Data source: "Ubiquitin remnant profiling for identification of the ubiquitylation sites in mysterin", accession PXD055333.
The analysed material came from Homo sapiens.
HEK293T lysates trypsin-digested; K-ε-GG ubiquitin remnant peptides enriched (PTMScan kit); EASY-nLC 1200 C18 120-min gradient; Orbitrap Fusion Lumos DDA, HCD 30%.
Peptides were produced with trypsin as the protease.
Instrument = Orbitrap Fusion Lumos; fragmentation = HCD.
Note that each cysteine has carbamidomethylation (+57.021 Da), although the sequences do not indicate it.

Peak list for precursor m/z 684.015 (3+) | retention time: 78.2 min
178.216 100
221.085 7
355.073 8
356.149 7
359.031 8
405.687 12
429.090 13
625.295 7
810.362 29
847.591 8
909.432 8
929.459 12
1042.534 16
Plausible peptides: {"GK[+114.0429]NCELLLVVPEEVEAH": "probable, 90%"}
Modifications: a diglycine remnant of ubiquitin on K2
Formula: C88H144N24O30S
Monoisotopic mass: 2049.0201 Da
Matched intensity: 33%
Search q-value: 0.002
From protein: Josephin-1 (JOSD1, Q15040)
Species: Homo sapiens
Observed mass: 2049.023 Da
Residues the ladder does not order: G1-L7, P11-H17
Assigned peaks: 405.687 y7²⁺ | 810.362 y7 | 909.432 y8 | 929.459 b7 | 1042.534 b8